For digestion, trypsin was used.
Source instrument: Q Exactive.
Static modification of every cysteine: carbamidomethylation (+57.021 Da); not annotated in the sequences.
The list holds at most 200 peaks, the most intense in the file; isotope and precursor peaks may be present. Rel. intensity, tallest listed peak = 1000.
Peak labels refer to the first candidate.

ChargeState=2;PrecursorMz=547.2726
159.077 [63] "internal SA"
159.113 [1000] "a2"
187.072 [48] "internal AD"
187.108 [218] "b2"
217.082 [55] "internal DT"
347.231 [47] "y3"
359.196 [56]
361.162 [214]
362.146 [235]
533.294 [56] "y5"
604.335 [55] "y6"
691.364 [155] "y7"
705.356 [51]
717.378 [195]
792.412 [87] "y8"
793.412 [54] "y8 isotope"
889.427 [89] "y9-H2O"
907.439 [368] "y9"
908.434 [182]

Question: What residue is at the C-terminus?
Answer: The residue is lysine (K).

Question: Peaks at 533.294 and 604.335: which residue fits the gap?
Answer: Gap: 71.041 | Match: alanine (A) | Residue mass: 71.037

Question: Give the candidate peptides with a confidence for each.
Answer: SVDTSAADTVK 0.99